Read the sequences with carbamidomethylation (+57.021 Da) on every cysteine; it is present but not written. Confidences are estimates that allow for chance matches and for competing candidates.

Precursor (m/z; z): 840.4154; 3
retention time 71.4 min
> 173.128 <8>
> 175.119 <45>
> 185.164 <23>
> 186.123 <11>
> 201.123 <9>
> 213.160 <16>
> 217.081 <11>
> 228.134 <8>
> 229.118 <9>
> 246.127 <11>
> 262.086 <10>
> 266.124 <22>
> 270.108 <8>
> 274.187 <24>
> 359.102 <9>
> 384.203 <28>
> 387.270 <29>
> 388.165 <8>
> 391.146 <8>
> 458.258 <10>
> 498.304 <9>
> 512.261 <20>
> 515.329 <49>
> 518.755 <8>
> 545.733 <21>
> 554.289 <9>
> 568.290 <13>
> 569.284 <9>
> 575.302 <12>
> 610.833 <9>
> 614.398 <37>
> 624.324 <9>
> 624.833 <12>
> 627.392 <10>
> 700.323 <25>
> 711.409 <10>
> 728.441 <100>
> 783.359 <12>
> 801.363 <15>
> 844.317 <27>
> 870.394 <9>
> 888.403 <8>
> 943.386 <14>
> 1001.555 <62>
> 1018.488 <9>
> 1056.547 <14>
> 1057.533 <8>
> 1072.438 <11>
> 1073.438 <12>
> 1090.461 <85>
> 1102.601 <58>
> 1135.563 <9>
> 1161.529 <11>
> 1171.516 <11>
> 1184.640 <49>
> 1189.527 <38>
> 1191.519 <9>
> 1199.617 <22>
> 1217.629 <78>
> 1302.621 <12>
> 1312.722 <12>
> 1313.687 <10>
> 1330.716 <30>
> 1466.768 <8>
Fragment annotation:
y1	175.119
y2	274.187
y3	387.270
y4	515.329
y5	614.398
y6	728.441
y8	1001.555
y9	1102.601
y10	1217.629
y11	1330.716
b3	384.203
b4	512.261
b5	569.284
b6	700.323
b7	801.363
b8	888.403
b10	1090.461
b10(2+)	545.733
b11	1189.527
b12	1302.621
y4-17	498.304
y6-17	711.409
y10-18	1199.617
y11-17	1313.687
b7-18	783.359
b8-18	870.394
b10-17	1073.438
b11-18	1171.516
a11	1161.529
int VL-28	185.164
int LD-28	201.123
int VL	213.160
int DT	217.081
int LN	228.134
int LD	229.118
int TC	262.086
int HQ	266.124
int CLN	388.165
int TSSD	391.146
Proposed peptide: FVHQGMTSSDVLDTCLNVQLVR
Assignment confidence: 0.99
Molecular formula: C107H175N31O35S2 | Theoretical neutral mass: 2518.2308 Da | Matched intensity: 77% | Cleavages seen: 17 of 21 | From protein: Adenylosuccinate lyase (HYPDE_33463, N0BE12) | Position in protein: 90-111

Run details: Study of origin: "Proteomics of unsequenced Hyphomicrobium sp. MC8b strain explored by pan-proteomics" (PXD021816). Biological source: Hyphomicrobium sp. MC8b. Conditions of this sample: strain: MC8b; material: cells; medium: mineral minimal medium; time: exponential phase; genome: PRJEB40967. Proteins were cut into peptides with trypsin. Spectra from Q Exactive HF.